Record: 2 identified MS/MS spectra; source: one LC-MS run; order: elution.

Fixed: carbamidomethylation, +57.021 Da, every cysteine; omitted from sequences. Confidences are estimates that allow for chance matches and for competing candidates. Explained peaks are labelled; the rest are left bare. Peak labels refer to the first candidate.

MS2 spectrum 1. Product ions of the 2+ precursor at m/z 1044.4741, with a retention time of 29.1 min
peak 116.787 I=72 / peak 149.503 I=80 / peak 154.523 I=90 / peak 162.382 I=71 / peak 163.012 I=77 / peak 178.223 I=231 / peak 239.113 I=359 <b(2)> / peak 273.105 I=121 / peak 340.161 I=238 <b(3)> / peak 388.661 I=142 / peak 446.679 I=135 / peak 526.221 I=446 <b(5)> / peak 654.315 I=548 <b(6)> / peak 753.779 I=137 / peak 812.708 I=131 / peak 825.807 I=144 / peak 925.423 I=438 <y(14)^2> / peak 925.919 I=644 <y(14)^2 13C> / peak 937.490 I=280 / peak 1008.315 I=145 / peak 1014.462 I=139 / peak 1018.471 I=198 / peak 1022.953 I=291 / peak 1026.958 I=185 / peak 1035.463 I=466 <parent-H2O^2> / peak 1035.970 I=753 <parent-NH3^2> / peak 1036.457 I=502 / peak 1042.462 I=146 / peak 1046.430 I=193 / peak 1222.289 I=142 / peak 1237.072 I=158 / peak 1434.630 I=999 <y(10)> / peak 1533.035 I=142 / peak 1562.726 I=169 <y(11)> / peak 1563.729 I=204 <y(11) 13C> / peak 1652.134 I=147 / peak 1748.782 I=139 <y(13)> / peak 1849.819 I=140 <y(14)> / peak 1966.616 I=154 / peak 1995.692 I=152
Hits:
* THTGEKPYQCQYCIFR (high)
Calculated monoisotopic mass: 2086.9353 Da; Intensity explained: 56%

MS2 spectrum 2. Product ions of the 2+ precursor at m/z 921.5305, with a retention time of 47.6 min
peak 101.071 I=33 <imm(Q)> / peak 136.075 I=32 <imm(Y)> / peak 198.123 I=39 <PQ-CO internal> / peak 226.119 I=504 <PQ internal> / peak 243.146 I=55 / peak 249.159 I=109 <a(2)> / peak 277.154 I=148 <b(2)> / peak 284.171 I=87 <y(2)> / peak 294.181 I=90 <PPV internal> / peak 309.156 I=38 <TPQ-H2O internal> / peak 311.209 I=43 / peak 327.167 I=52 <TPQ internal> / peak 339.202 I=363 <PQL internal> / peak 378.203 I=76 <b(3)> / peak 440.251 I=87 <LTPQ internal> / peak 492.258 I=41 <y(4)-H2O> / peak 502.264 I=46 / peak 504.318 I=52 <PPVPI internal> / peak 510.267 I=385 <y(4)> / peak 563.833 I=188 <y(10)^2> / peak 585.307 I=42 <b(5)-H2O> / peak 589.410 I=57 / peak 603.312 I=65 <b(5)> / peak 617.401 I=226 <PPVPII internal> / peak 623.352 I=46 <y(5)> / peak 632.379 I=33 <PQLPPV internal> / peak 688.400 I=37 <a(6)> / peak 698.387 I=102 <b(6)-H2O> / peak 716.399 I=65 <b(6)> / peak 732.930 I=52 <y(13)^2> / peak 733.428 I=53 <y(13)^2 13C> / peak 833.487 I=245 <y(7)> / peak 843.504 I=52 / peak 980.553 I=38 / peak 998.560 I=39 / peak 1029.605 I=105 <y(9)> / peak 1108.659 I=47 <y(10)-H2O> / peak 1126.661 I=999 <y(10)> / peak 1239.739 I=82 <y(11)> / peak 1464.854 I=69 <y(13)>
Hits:
* YLTPQLPPVPIIPEHK (very high)
Calculated monoisotopic mass: 1841.0451 Da; Intensity explained: 93%

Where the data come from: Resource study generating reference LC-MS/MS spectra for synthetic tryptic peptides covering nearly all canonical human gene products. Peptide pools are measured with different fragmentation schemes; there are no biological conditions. The sample: run type: standard. The experiment used HCD for fragmentation. No biological sample was used; the peptides were synthesised.